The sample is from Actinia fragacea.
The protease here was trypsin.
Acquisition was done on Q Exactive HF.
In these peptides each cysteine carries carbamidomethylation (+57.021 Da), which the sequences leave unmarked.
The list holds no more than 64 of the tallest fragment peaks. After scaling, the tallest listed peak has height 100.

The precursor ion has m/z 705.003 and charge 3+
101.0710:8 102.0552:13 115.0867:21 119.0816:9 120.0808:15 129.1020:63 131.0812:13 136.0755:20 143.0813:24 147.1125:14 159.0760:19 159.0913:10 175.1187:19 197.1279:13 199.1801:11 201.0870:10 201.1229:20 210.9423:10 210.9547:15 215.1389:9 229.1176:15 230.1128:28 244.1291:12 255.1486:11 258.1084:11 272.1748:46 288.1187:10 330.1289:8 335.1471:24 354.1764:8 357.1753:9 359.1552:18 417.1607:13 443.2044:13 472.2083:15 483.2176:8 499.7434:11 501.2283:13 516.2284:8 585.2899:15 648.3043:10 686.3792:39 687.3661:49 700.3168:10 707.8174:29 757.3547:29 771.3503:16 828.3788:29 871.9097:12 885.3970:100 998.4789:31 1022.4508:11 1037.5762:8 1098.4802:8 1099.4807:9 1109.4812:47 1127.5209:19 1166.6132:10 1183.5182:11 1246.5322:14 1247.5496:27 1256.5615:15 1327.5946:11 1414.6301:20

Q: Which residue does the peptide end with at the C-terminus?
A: R, that is, arginine.

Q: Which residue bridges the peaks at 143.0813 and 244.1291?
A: A gap of 101.0478 fits threonine (T), residue mass 101.0477.

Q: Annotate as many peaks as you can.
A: 175.1187 is y1, 335.1471 is y2, 472.2083 is y3, 585.2899 is y4, 700.3168 is y5, 771.3503 is y6, 828.3788 is y7, 885.3970 is y8, 443.2044 is y8 2+, 998.4789 is y9, 499.7434 is y9 2+, 1127.5209 is y10, 1256.5615 is y11, 1327.5946 is y12, 1414.6301 is y13, 707.8174 is y13 2+, 757.3547 is y14 2+, 143.0813 is b2, 244.1291 is b3, 501.2283 is b5, 354.1764 is b4-H2O, 483.2176 is b5-H2O, 1098.4802 is b11-NH3, 115.0867 is a2, 131.0812 is SA-CO internal, 159.0760 is SA internal, 201.0870 is AE internal, 201.1229 is EV-CO internal, 229.1176 is EV internal, 230.1128 is TQ internal, 258.1084 is QE internal, 288.1187 is SAE internal, 330.1289 is AEE internal, 357.1753 is QEV internal, 359.1552 is TQE internal, 417.1607 is SAEE internal, 101.0710 is Imm-Q, 102.0552 is Imm-E, 1099.4807 is b11-NH3 M+1

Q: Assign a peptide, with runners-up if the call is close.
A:
1. AATQEVVSAEELGGADLHCR (99%)

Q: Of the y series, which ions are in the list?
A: y1, y2, y3, y4, y5, y6, y7, y8, y9, y10, y11, y12, y13 and y14.